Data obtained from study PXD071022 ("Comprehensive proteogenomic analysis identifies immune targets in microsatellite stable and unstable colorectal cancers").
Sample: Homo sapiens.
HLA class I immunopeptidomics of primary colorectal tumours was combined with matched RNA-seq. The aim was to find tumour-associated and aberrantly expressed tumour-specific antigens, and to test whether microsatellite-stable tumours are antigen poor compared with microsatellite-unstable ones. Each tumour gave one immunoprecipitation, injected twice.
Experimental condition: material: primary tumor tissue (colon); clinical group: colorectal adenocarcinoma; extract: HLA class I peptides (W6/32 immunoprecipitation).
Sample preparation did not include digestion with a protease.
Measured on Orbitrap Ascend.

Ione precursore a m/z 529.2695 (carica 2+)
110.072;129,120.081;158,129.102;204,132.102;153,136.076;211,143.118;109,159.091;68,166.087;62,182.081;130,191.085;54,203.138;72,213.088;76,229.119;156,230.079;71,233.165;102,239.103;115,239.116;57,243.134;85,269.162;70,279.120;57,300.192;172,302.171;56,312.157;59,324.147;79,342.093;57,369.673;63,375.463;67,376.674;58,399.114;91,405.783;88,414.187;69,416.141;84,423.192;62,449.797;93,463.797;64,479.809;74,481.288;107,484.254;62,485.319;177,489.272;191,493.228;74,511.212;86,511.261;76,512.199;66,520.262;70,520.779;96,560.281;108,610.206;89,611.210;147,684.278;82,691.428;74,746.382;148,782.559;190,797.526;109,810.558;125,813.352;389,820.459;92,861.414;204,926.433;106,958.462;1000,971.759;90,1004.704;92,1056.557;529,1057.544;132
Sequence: VPDSVYQHL (99%)
Calculated monoisotopic mass: 1056.5240 Da
Mass error: +0.4 ppm
Matched intensity: 28%
Backbone bonds with an ion: 6 of 8
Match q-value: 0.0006
Protein match: Arginine-glutamic acid dipeptide repeats protein (RERE, Q9P2R6)
Protein positions: 193-201
Residues the ladder does not order: S4-V5, Y6-Q7
Peak assignments: 132.102: y_1, 269.162: y_2, 560.281: y_4, 746.382: y_6, 861.414: y_7, 958.462: y_8, 312.157: b_3, 926.433: b_8, 520.262: precursor-H2O++, 110.072: immonium H, 136.076: immonium Y